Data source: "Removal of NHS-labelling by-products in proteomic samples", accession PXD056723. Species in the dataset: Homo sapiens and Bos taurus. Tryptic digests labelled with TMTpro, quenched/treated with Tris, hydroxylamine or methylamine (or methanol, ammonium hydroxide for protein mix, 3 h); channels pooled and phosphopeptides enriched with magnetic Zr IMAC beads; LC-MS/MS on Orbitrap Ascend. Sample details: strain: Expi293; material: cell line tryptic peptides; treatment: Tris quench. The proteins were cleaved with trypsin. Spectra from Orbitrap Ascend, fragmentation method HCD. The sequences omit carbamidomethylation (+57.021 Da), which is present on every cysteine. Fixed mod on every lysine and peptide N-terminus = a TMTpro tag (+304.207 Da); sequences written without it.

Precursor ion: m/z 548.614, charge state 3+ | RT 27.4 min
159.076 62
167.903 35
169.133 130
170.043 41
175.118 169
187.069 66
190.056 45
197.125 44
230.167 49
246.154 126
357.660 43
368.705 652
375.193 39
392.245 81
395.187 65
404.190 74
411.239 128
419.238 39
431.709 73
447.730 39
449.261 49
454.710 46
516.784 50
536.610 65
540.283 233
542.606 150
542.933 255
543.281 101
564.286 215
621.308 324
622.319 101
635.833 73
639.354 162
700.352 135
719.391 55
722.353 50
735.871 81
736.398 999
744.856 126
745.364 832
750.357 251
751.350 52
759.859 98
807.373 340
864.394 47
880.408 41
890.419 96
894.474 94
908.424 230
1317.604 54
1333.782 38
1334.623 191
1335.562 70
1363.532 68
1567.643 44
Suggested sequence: SGDGEGTPVEHVR - 99%
Modifications: only the fixed ones | Calculated monoisotopic mass: 1642.8236 Da | Intensity explained: 64% | Bonds covered: 11 of 12 | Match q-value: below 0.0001 | Protein's organism: Homo sapiens | Measured neutral mass: 1642.820 Da | Order not fixed by the main ion series: H11-V12
Annotated peaks:
159.076 62 GT internal
167.903 35 unknown
169.133 130 PV-28 internal
170.043 41 unknown
175.118 169 y1
187.069 66 GE internal
190.056 45 unknown
197.125 44 PV internal
230.167 49 unknown
246.154 126 unknown
357.660 43 unknown
368.705 652 y6^2
375.193 39 unknown
392.245 81 b1
395.187 65 unknown
404.190 74 unknown
411.239 128 y3
419.238 39 y7^2
431.709 73 unknown
447.730 39 unknown
449.261 49 b2
454.710 46 unknown
516.784 50 unknown
536.610 65 unknown
540.283 233 y4
542.606 150 p-18^3
542.933 255 p-17^3
543.281 101 unknown
564.286 215 b3
621.308 324 b4
622.319 101 y5-17
635.833 73 unknown
639.354 162 y5
700.352 135 unknown
719.391 55 y6-17
722.353 50 a5
735.871 81 unknown
736.398 999 y6
744.856 126 unknown
745.364 832 unknown
750.357 251 b5
751.350 52 unknown
759.859 98 unknown
807.373 340 b6
864.394 47 unknown
880.408 41 unknown
890.419 96 b7-18
894.474 94 y8
908.424 230 b7
1317.604 54 unknown
1333.782 38 unknown
1334.623 191 unknown
1335.562 70 unknown
1363.532 68 unknown
1567.643 44 unknown